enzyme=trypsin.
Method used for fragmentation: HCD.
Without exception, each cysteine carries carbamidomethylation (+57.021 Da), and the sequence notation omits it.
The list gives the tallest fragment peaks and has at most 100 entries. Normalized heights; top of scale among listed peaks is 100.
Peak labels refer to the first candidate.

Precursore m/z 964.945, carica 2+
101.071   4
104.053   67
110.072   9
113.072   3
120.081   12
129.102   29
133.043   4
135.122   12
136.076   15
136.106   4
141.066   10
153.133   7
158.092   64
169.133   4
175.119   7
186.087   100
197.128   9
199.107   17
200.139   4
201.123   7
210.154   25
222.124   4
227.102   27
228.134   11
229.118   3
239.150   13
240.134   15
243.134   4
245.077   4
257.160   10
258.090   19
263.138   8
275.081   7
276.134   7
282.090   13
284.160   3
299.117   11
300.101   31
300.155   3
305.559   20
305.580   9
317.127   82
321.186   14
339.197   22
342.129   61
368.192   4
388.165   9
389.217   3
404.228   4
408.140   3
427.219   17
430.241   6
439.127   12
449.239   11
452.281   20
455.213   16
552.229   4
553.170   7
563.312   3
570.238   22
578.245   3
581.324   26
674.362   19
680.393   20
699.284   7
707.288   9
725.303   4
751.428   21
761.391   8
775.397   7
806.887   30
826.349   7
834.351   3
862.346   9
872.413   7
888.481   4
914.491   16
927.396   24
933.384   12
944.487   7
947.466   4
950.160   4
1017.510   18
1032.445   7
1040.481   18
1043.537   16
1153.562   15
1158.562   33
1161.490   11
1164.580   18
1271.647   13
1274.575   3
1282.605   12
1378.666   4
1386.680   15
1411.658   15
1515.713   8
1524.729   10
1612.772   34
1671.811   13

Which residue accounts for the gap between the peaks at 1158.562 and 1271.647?
Between the peaks lies a gap of 113.085, matching leucine or isoleucine (L/I), for which the residue mass is 113.084.

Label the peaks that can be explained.
153.133 is y1 | 210.154 is y2 | 339.197 is y3 | 452.281 is y4 | 581.324 is y5 | 680.393 is y6 | 751.428 is y7 | 914.491 is y8 | 1043.537 is y9 | 1158.562 is y10 | 1271.647 is y11 | 1386.680 is y12 | 1515.713 is y13 | 1612.772 is y14 | 806.887 is y14^2 | 872.413 is y15^2 | 186.087 is b2 | 317.127 is b3 | 135.122 is y1-H2O | 136.106 is y1-NH3 | 321.186 is y3-H2O | 563.312 is y5-H2O | 449.239 is y8-NH3^2 | 299.117 is b3-H2O | 300.101 is b3-NH3 | 158.092 is a2 | 199.107 is int PE-CO | 201.123 is int DI-CO | 227.102 is int PE | 229.118 is int DI | 243.134 is int EI | 245.077 is int ED | 300.155 is int AVE | 342.129 is int PED | 408.140 is int DEY | 455.213 is int PEDI | 570.238 is int PEDID | 699.284 is int PEDIDE | 104.053 is imm. M | 136.076 is imm. Y

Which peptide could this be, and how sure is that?
NAMPEDIDEYAVEIEGK(+6)
Conf.: 0.99
Next best: nothing close

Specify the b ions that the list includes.
b2 and b3.

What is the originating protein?
Titin (Ttn, A2ASS6), residues 13157 to 13173.

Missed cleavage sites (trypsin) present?
None were missed.